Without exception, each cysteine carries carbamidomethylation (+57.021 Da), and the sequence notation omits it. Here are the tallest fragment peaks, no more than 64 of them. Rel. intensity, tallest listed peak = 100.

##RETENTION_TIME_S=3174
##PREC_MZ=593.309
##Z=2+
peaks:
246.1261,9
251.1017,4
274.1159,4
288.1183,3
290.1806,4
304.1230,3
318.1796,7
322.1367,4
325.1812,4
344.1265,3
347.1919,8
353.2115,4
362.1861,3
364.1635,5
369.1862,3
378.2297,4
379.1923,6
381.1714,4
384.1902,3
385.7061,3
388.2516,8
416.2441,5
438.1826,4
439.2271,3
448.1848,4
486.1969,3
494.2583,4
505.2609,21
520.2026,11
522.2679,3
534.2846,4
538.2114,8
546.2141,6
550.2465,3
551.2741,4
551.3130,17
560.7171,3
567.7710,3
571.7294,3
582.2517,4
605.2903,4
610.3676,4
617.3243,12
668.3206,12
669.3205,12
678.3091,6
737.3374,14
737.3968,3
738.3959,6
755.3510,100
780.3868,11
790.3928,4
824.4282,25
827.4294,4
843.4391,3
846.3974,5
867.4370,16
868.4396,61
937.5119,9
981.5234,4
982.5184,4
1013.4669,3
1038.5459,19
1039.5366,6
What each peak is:
y3+ 347.1919
y5+ 505.2609
y6+ 668.3206
y7+ 755.3510
y8+ 868.4396
y9+ 981.5234
y10+ 1038.5459
b3+ 318.1796
int. SY 251.1017
int. ASE 288.1183
int. SYA 322.1367
y9+ M+1 982.5184
Proposed sequence: FGIISYASEAK
Reliability: 99%
Theoretical neutral mass: 1184.6077 Da
Explained intensity: 44%
Backbone bonds with an ion: 7 of 10
Precursor neutral mass: 1184.603 Da
Residues the ladder does not order: A7-S8, E9-K11

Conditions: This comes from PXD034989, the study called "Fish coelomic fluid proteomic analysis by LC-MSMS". Proteolysis was carried out with trypsin. Spectrometer: timsTOF Pro.